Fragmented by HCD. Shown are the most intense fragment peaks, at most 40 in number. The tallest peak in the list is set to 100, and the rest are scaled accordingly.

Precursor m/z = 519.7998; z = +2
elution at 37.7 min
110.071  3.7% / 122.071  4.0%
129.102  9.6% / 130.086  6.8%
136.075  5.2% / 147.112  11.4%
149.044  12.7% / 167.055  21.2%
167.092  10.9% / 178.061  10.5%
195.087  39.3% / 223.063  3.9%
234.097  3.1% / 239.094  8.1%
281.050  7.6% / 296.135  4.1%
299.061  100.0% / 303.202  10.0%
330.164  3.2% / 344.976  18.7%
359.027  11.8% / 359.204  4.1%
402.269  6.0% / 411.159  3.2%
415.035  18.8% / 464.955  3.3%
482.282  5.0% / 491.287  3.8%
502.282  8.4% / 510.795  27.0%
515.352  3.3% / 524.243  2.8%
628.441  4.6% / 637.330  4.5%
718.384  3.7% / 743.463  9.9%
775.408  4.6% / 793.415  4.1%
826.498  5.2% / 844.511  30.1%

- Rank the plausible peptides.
  GHTDILVGVK
Estimated confidence: 0.99

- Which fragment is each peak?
  y1 (147.112), y3 (303.202), y4 (402.269), y5 (515.352), y6 (628.441), y7 (743.463), y8 (844.511), y9^2+ (491.287), b2 (195.087), b3 (296.135), b4 (411.159), b5 (524.243), b6 (637.330), b8 (793.415), y1-18 (129.102), y1-17 (130.086), y8-18 (826.498), y9-18^2+ (482.282), b7-18 (718.384), b8-18 (775.408), a2 (167.092), parent-18^2+ (510.795), TDI internal (330.164), H immonium (110.071)

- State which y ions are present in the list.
  y1, y3, y4, y5, y6, y7, y8 and y9.

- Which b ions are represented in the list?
  b2, b3, b4, b5, b6 and b8.

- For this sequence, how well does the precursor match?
  The theoretical m/z is 519.8007, which gives an error of -1.8 ppm.

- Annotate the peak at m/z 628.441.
  m/z 628.441: y6, the last 6 residues (ILVGVK), charge 1+.